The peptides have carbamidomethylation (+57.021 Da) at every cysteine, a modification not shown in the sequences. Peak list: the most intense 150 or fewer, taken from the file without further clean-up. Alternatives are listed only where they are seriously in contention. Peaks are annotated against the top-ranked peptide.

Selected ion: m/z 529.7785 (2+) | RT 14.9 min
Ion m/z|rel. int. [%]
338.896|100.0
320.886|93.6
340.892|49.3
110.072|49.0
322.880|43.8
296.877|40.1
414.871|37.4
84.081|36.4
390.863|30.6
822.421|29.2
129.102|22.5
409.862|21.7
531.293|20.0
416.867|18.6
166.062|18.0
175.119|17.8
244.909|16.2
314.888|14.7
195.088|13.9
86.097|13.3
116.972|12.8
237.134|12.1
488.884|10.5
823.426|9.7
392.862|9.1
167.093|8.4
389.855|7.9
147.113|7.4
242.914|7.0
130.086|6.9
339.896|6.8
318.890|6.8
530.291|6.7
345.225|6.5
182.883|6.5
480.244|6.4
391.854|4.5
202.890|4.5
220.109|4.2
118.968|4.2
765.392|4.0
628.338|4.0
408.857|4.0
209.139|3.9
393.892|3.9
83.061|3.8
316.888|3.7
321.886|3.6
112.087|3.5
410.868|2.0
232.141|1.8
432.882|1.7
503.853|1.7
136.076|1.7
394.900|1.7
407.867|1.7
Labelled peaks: immonium H at 110.072, immonium R-17 at 112.087, y1 at 175.119, a2 at 209.139, b2 at 237.134, y8^2 at 480.244, y5 at 628.338, y6 at 765.392, y7 at 822.421, y7 isotope at 823.426
Top hit: VHGHEQPVR
Reliability: very high
Close rivals: none found
Formula: C45H71N17O13 | Calculated mass: 1057.5417 Da | Bonds covered: 5 of 8 | Measured neutral mass: 1057.542 Da

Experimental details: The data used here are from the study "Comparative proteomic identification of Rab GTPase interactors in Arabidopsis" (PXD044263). Sample organism: Arabidopsis thaliana. Sample conditions: strain: Col-0; material: roots; treatment: naphthyl acetic acid; dose: 5 µM; time: 3 days after treatment (17 days growth); medium: 0.3x Murashige and Skoog, 1% sucrose, liquid; extract: anti-GFP co-immunoprecipitation of crosslinked microsomes. The digestion used trypsin. Instrument | Q Exactive.